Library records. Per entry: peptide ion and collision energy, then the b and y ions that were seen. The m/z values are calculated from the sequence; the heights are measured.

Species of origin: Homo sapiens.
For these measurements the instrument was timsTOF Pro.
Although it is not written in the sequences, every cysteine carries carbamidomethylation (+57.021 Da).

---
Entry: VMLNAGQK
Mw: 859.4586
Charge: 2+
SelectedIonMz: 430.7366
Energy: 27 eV
msms:
  275.171: 370  # y2+
  332.193: 318  # y3+
  403.230: 889  # y4+
  458.243: 381  # b4+
  517.273: 583  # y5+
  630.357: 981  # y6+
  714.360: 329  # b7+
  761.397: 999  # y7+

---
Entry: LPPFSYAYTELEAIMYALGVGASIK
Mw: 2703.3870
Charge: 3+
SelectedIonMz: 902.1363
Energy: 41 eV
msms:
  475.287: 999  # y5+
  574.356: 403  # y6+
  631.377: 589  # y7+
  744.461: 163  # y8+
  815.499: 519  # y9+
  939.461: 542  # b8+
  978.562: 542  # y10+
  1222.686: 380  # y12+

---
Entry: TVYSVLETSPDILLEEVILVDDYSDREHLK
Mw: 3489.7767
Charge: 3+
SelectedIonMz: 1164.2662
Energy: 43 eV
msms:
  792.414: 556  # b7+
  893.461: 419  # b8+
  980.487: 701  # y16++
  1256.152: 644  # y21++
  1299.668: 548  # y22++
  1350.192: 637  # y23++
  1414.714: 999  # y24++
  1564.306: 483  # y27++

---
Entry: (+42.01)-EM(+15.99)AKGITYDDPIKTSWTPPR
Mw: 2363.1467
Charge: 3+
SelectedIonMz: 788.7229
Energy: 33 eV
msms:
  640.279: 913  # b11++
  656.352: 879  # y5+
  743.383: 577  # y6+
  789.381: 491  # b7+
  811.393: 947  # b14++
  844.431: 904  # y7+
  952.444: 577  # b8+
  988.018: 999  # y17++
  1023.536: 964  # y18++
  1067.471: 964  # b9+

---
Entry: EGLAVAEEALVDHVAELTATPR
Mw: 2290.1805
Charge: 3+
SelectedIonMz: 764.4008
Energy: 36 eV
msms:
  300.155: 541  # b3+
  371.193: 541  # b4+
  545.304: 573  # y5+
  547.801: 859  # y10++
  711.391: 554  # y13++
  811.431: 617  # y15++
  858.468: 999  # y8+
  875.952: 369  # y16++
  911.471: 808  # y17++
  957.536: 547  # y9+
  961.005: 668  # y18++
  996.523: 649  # y19++
  1059.042: 872  # b21++

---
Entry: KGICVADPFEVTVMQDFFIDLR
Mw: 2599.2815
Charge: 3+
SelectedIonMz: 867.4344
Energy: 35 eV
msms:
  288.203: 736  # y2+
  403.230: 539  # y3+
  421.215: 999  # b8++
  459.238: 526  # b4+
  516.314: 414  # y4+
  559.271: 717  # b10++
  592.792: 887  # y9++
  608.805: 743  # b11++
  629.344: 493  # b6+
  642.326: 480  # y10++
  659.329: 703  # b12++
  663.382: 808  # y5+
  708.863: 841  # b13++
  744.371: 611  # b7+
  810.451: 302  # y6+
  841.424: 427  # b8+
  895.926: 749  # b16++
  925.478: 611  # y7+
  988.492: 559  # b9+
  1053.536: 506  # y8+
  1117.535: 243  # b10+
  1184.577: 828  # y9+
  1216.603: 368  # b11+
  1283.645: 486  # y10+
  1317.651: 427  # b12+
  1384.693: 802  # y11+
  1483.761: 486  # y12+

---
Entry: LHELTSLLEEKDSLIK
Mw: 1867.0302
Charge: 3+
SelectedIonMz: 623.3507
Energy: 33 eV
msms:
  251.150: 206  # b2+
  260.197: 238  # y2+
  341.182: 282  # b6++
  352.221: 511  # y6++
  380.193: 200  # b3+
  454.266: 400  # b8++
  460.313: 594  # y4+
  481.264: 394  # y8++
  537.806: 314  # y9++
  575.340: 35  # y5+
  594.325: 538  # b5+
  637.864: 350  # y11++
  647.356: 206  # b11++
  681.357: 356  # b6+
  688.388: 470  # y12++
  703.435: 329  # y6+
  704.870: 582  # b12++
  744.930: 273  # y13++
  748.386: 150  # b13++
  794.441: 999  # b7+
  804.928: 191  # b14++
  809.451: 194  # y14++
  832.477: 382  # y7+
  877.980: 461  # y15++
  907.525: 109  # b8+
  961.520: 491  # y8+
  1036.567: 320  # b9+
  1074.604: 473  # y9+
  1165.610: 206  # b10+
  1375.768: 188  # y12+

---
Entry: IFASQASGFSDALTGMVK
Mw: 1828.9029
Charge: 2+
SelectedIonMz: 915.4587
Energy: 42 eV
msms:
  246.181: 240  # y2+
  261.160: 536  # b2+
  332.197: 236  # b3+
  377.222: 220  # y3+
  419.229: 403  # b4+
  434.243: 333  # y4+
  535.291: 406  # y5+
  547.287: 500  # b5+
  618.325: 539  # b6+
  648.375: 443  # y6+
  705.357: 260  # b7+
  719.412: 559  # y7+
  762.378: 127  # b8+
  834.439: 323  # y8+
  909.446: 476  # b9+
  921.471: 999  # y9+
  996.479: 323  # b10+
  1068.539: 400  # y10+
  1111.505: 300  # b11+
  1125.561: 619  # y11+
  1182.543: 273  # b12+
  1212.593: 576  # y12+
  1283.630: 669  # y13+
  1295.627: 73  # b13+
  1411.689: 316  # y14+
  1498.721: 30  # y15+
  1569.758: 196  # y16+
  1584.736: 166  # b16+

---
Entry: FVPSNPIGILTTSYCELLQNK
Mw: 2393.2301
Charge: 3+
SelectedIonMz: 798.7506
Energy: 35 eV
msms:
  247.144: 803  # b2+
  389.214: 633  # y3+
  502.298: 522  # y4+
  534.263: 686  # y8++
  545.272: 483  # b5+
  615.382: 999  # y5+
  642.325: 451  # b6+
  678.827: 353  # y11++
  735.369: 718  # y12++
  744.425: 679  # y6+
  812.430: 372  # b8+
  904.456: 405  # y7+
  925.490: 568  # y16++
  925.514: 614  # b9+
  982.512: 803  # y17++
  1038.598: 398  # b10+
  1067.519: 496  # y8+
  1074.554: 627  # y19++
  1154.551: 464  # y9+
  1255.599: 699  # y10+
  1469.730: 137  # y12+